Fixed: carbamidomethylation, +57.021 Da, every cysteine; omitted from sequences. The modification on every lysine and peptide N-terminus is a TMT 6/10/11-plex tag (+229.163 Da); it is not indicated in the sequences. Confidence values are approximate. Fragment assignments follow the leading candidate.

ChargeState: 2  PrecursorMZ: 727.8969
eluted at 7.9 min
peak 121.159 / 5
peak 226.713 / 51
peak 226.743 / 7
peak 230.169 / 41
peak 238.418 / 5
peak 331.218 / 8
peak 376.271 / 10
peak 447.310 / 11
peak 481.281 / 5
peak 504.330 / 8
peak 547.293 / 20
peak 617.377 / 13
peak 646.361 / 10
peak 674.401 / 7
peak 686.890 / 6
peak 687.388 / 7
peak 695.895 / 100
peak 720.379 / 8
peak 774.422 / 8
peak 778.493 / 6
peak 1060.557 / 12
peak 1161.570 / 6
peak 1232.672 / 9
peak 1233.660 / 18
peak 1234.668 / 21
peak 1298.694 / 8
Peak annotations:
y1	376.271
y2	447.310
b1	331.218
b3	547.293
b4	646.361
b5	774.422
y4-CH4SO	617.377
parent-CH4SO^2	695.895
tag ion	230.169
Proposed sequence: TSEVQSM[Oxidation]AK
ID confidence: very high, 99%
Alternative assignments: nothing close
Mods: oxidation on M7
Calculated monoisotopic mass: 1453.7852 Da
Explained intensity: 54%
Measured neutral mass: 1453.779 Da
Stretches of unproven order: S2-E3, S6-M7

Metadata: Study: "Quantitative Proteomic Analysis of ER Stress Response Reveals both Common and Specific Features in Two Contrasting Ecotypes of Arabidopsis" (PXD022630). Sample: Arabidopsis thaliana. Sample details: material: whole seedlings. The digestion used trypsin. Note that the data were acquired on Q Exactive with HCD fragmentation.